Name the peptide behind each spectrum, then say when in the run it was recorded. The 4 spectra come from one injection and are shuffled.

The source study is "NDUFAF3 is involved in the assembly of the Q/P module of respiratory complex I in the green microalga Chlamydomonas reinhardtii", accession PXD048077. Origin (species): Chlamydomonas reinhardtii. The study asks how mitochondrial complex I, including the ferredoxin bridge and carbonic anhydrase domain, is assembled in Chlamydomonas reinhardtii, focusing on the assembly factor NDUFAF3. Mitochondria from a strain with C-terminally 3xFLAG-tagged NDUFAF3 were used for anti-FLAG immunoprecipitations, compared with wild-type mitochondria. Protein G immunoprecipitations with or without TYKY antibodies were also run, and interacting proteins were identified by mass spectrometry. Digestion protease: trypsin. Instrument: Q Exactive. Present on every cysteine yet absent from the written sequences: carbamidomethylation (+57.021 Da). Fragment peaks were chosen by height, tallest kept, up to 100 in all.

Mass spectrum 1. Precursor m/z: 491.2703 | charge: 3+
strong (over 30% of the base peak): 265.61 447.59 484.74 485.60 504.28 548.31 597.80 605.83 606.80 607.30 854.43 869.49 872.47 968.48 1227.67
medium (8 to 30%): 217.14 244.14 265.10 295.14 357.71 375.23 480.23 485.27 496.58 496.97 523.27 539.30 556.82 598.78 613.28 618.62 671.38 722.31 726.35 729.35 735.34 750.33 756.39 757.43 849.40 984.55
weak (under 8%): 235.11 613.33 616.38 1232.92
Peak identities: 607.30 = b10^2 isotope, 1227.67 = y10, 606.80 = b10^2, 854.43 = y7-NH3, 605.83 = y10-NH3^2, 447.59 = y11^3, 597.80 = b10-H2O^2, 485.60 = prec-NH3^3, 548.31 = y9-NH3^2, 556.82 = y9^2, 375.23 = y3, 217.14 = a2, 757.43 = y6, 984.55 = y8, 485.27 = prec-H2O^3
Plausible peptides:
1) MLDKLNERPDLK - almost certain
RT (min): 23.7

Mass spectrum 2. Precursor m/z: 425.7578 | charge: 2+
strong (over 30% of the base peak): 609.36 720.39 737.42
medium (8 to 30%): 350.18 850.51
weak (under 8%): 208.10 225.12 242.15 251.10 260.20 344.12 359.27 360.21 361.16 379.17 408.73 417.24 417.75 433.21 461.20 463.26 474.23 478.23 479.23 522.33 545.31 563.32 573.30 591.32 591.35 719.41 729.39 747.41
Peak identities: 609.36 = y5, 737.42 = y6, 720.39 = y6-NH3, 850.51 = prec, 522.33 = y4, 260.20 = y2, 719.41 = y6-H2O, 379.17 = internal QSY, 463.26 = internal SYVL, 417.24 = prec-NH3^2, 360.21 = y6-H2O^2, 591.32 = b5, 242.15 = b2, 359.27 = y3, 563.32 = a5, 251.10 = internal SY, 474.23 = b4-H2O, 573.30 = b5-H2O, 591.35 = y5-H2O, 478.23 = internal QSYV, 225.12 = b2-NH3
Plausible peptides:
1) LQSYVLK - almost certain
RT (min): 23.5

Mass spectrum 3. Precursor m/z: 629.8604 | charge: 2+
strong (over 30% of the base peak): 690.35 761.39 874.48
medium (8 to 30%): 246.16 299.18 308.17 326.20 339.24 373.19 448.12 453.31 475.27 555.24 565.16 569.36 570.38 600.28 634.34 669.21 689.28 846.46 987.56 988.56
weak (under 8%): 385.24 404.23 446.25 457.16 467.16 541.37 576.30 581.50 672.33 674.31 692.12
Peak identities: 761.39 = y9, 690.35 = y8, 874.48 = y10, 299.18 = y3-H2O, 569.36 = b6, 475.27 = y5, 308.17 = y7-H2O^2, 987.56 = y11, 404.23 = y4, 672.33 = y8-H2O, 385.24 = b4, 541.37 = a6, 576.30 = y6
Plausible peptides:
1) LASLLAGGTASAAR - almost certain
RT (min): 34.3

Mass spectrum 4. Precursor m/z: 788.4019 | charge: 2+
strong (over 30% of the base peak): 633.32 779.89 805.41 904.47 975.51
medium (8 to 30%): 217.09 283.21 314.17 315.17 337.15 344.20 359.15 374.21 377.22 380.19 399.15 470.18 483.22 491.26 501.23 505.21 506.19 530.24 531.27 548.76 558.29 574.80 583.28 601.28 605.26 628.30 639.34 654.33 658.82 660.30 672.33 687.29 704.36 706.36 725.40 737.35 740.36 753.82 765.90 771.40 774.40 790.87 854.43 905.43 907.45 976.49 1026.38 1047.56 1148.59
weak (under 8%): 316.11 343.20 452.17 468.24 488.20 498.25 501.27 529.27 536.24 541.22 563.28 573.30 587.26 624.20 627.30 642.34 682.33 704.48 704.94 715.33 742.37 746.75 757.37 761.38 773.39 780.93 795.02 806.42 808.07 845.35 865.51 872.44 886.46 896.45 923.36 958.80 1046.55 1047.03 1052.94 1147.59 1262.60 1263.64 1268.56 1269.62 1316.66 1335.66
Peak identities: 805.41 = y9, 975.51 = y11, 633.32 = y7, 904.47 = y10, 779.89 = prec-NH3^2, 530.24 = b5, 601.28 = b6, 672.33 = b7, 704.36 = y8, 771.40 = b8, 314.17 = b3, 658.82 = y15-NH3^2, 854.43 = b9-H2O, 583.28 = b6-H2O, 1046.55 = y12, 886.46 = y10-H2O, 1262.60 = y14, 872.44 = b9, 1316.66 = y15-NH3, 1147.59 = y13
Plausible peptides:
1) LEADTAAVTAAADAASK - almost certain
RT (min): 34.8